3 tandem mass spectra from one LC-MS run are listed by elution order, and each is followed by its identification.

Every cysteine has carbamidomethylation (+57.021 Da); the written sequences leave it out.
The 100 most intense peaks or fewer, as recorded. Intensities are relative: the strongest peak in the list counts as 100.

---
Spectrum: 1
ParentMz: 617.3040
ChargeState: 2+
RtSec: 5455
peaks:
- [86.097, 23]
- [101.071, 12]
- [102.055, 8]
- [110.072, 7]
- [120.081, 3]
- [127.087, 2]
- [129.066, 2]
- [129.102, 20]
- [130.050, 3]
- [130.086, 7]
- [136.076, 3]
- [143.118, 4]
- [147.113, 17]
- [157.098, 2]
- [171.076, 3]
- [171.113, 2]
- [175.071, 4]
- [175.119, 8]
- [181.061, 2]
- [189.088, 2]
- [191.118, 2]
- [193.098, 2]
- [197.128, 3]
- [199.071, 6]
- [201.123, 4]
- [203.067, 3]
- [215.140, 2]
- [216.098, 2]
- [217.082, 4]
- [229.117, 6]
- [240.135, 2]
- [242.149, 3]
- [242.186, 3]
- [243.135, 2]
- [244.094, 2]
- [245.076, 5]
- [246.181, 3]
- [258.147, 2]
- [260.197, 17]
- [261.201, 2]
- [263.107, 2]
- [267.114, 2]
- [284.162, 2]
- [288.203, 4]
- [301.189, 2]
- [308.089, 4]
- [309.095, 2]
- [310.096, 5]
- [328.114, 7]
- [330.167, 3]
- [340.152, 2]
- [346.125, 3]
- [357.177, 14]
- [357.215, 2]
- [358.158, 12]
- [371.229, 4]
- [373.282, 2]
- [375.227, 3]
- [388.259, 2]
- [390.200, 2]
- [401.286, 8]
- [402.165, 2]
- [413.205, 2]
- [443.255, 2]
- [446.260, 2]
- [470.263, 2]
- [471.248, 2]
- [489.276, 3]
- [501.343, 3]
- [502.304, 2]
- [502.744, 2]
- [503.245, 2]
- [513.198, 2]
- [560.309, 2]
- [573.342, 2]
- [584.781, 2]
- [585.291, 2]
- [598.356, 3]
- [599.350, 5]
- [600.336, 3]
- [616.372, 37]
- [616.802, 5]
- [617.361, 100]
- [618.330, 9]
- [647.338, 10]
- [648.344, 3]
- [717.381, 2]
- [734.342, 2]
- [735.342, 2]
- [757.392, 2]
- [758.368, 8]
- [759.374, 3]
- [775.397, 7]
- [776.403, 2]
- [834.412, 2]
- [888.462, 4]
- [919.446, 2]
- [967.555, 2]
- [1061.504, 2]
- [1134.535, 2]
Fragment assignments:
- 147.113: y1
- 246.181: y2
- 375.227: y3
- 489.276: y4
- 560.309: y5
- 647.338: y6
- 775.397: y7
- 217.082: b2
- 346.125: b3
- 129.102: y1-H2O
- 130.086: y1-NH3
- 357.215: y3-H2O
- 471.248: y4-H2O
- 757.392: y7-H2O
- 758.368: y7-NH3
- 199.071: b2-H2O
- 328.114: b3-H2O
- 102.055: a1
- 189.088: a2
- 330.167: internal-SEI
- 402.165: internal-SANE
- 86.097: imm. L/I
- 101.071: imm. Q
- 648.344: y6 13C
- 759.374: y7-NH3 13C
- 776.403: y7 13C
Top candidate: ESEIQSANEVK
Probability: 0.99
Precursor error: +4.0 ppm
Explained intensity: 30%
Bonds covered: 9 of 10
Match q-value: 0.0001
Order not fixed by the main ion series: E1-S2

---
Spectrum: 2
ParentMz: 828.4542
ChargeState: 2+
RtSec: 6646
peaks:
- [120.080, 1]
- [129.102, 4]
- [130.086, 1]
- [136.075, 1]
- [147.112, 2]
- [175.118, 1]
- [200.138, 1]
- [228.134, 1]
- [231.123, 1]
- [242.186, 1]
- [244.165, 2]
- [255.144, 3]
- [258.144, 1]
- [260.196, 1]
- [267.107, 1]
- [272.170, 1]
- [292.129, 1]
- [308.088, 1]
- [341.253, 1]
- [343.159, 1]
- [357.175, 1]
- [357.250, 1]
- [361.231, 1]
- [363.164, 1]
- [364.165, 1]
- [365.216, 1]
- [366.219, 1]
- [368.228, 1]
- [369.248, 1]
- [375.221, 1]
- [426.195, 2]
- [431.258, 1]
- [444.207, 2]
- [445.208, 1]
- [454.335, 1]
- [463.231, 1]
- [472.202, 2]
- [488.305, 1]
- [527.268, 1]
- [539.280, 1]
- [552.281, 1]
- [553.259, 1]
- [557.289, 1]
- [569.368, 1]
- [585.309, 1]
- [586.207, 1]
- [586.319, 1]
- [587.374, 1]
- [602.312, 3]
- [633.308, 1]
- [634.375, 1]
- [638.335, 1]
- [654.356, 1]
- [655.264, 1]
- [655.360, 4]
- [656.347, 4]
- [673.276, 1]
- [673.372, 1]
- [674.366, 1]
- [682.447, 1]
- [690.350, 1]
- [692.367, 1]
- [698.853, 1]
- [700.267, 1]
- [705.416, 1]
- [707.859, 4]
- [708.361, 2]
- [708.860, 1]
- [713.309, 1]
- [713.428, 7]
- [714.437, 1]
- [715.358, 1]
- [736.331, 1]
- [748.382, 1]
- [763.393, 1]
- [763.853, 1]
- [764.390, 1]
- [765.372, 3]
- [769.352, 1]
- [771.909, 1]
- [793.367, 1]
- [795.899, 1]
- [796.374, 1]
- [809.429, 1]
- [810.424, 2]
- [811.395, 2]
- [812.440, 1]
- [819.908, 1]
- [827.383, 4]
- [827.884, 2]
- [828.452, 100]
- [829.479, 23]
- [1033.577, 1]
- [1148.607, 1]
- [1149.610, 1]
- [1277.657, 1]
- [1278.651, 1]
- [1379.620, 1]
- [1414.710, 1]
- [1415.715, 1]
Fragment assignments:
- 147.112: y1
- 260.196: y2
- 634.375: y6
- 705.416: y7
- 1033.577: y10
- 1148.607: y11
- 1277.657: y12
- 1414.710: y13
- 707.859: y13^2+
- 771.909: y14^2+
- 242.186: b2
- 698.853: b13^2+
- 129.102: y1-H2O
- 130.086: y1-NH3
- 763.393: y14-NH3^2+
- 361.231: b3-H2O
- 633.308: b12-H2O^2+
- 690.350: b13-NH3^2+
- 828.452: parent^2+
- 708.361: y13^2+ 13C
- 708.860: y13^2+ 13C2
- 1149.610: y11 13C
- 1278.651: y12 13C
- 1415.715: y13 13C
Top candidate: LKHEDTNLASSSIIK
Probability: 0.99
Precursor error: +2.9 ppm
Explained intensity: 55%
Bonds covered: 9 of 14
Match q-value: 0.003
Order not fixed by the main ion series: T6-L8, S10-I13

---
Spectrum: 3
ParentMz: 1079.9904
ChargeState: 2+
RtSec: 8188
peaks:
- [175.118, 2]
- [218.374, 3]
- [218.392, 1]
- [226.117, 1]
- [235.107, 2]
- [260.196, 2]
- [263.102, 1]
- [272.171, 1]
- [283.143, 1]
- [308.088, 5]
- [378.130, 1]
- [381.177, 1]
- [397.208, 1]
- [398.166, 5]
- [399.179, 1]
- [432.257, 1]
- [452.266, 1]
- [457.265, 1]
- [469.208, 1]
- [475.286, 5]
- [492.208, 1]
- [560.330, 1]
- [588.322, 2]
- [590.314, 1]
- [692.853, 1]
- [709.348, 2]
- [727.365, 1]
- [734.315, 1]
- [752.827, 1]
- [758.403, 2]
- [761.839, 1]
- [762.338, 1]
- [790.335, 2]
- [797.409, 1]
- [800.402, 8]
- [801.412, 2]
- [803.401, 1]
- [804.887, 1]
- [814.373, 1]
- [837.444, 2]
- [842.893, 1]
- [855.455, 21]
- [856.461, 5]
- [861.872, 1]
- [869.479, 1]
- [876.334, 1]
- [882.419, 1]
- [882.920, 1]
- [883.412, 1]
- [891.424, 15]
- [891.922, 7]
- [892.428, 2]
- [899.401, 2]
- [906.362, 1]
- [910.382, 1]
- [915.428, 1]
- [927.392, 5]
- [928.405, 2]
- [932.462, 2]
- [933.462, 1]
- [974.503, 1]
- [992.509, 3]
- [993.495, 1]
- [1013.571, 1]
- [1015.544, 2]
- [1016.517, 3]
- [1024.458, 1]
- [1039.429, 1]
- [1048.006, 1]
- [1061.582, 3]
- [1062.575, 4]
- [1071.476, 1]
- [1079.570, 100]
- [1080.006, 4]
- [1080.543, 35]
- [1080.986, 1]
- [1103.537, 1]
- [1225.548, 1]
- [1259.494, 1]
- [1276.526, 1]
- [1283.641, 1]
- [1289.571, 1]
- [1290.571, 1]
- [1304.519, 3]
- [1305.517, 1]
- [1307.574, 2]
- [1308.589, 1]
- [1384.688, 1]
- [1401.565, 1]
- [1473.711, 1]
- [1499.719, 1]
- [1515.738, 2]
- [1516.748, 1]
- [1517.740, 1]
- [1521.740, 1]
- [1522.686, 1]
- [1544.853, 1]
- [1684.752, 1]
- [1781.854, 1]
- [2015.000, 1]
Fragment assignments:
- 260.196: y2
- 475.286: y5
- 590.314: y6
- 758.403: y8
- 855.455: y9
- 992.509: y10
- 1283.641: y12
- 1384.688: y13
- 692.853: y13^2+
- 1499.719: y14
- 814.373: y15^2+
- 842.893: y16^2+
- 1781.854: y17
- 891.424: y17^2+
- 263.102: b2
- 378.130: b3
- 876.334: b8
- 1304.519: b11
- 1401.565: b12
- 837.444: y9-H2O
- 974.503: y10-H2O
- 1103.537: y11-NH3
- 882.419: y17-H2O^2+
- 906.362: b17-NH3^2+
- 235.107: a2
- 1276.526: a11
- 1071.476: parent-NH3^2+
- 381.177: internal-PPAD
- 398.166: internal-DPGQ
- 856.461: y9 13C
- 882.920: y17-H2O^2+ 13C
- 891.922: y17^2+ 13C
- 892.428: y17^2+ 13C2
- 1305.517: b11 13C
Top candidate: DFDPGQDTYQHPPADGSALK
Probability: 0.99
Precursor error: +2.7 ppm
Explained intensity: 29%
Bonds covered: 13 of 19
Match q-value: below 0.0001
Order not fixed by the main ion series: D1-F2, Y9-Q10, P13-A14, G16-A18, L19-K20

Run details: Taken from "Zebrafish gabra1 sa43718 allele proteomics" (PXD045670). Source species: Danio rerio. TCA precipitation, PreOmics iST tryptic digestion, C18 nanoLC (180 min gradient), Q Exactive Plus DDA top10 positive mode, label-free spectral counts. The digesting enzyme was trypsin.